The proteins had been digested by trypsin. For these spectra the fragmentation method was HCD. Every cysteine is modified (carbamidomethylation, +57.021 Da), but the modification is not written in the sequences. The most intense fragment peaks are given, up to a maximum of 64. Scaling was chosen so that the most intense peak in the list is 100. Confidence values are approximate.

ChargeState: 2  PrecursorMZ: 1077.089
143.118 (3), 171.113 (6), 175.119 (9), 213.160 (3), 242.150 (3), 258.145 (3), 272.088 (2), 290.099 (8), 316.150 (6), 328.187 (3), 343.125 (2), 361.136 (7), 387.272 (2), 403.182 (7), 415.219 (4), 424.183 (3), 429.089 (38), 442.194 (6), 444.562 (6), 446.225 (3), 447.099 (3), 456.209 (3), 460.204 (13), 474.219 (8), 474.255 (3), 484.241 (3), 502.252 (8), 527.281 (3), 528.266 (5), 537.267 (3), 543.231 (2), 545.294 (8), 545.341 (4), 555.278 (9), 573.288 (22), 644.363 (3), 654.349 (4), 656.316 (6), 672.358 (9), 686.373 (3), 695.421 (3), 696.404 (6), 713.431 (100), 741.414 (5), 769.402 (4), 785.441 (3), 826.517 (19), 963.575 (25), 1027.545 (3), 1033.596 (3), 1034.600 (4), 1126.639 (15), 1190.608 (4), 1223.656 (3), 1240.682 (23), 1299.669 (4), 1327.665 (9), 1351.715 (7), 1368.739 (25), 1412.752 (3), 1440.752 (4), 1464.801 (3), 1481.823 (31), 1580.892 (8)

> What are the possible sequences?
VASSDLVLQNYHIPAGTLVR (99%)

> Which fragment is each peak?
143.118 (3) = a2, 171.113 (6) = b2, 175.119 (9) = y1, 213.160 (3) = int(LV), 242.150 (3) = int(LQ), 258.145 (3) = b3, 272.088 (2) = int(SSD-H2O), 290.099 (8) = int(SSD), 316.150 (6) = int(SDL), 328.187 (3) = int(DLV), 343.125 (2) = ?, 361.136 (7) = int(ASSD), 387.272 (2) = y3, 403.182 (7) = int(SSDL), 415.219 (4) = int(SDLV), 424.183 (3) = ?, 429.089 (38) = ?, 442.194 (6) = b5-H2O, 444.562 (6) = ?, 446.225 (3) = ?, 447.099 (3) = ?, 456.209 (3) = ?, 460.204 (13) = b5, 474.219 (8) = ?, 474.255 (3) = ?, 484.241 (3) = ?, 502.252 (8) = ?, 527.281 (3) = ?, 528.266 (5) = ?, 537.267 (3) = ?, 543.231 (2) = int(QNYH), 545.294 (8) = a6, 545.341 (4) = y5, 555.278 (9) = b6-H2O, 573.288 (22) = b6, 644.363 (3) = a7, 654.349 (4) = b7-H2O, 656.316 (6) = ?, 672.358 (9) = b7, 686.373 (3) = ?, 695.421 (3) = y7-H2O, 696.404 (6) = y7-NH3, 713.431 (100) = y7, 741.414 (5) = y13(2+), 769.402 (4) = b14(2+), 785.441 (3) = b8, 826.517 (19) = y8, 963.575 (25) = y9, 1027.545 (3) = b10, 1033.596 (3) = ?, 1034.600 (4) = ?, 1126.639 (15) = y10, 1190.608 (4) = b11, 1223.656 (3) = y11-NH3, 1240.682 (23) = y11, 1299.669 (4) = a12, 1327.665 (9) = b12, 1351.715 (7) = y12-NH3, 1368.739 (25) = y12, 1412.752 (3) = a13, 1440.752 (4) = b13, 1464.801 (3) = y13-NH3, 1481.823 (31) = y13, 1580.892 (8) = y14

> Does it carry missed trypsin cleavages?
Zero.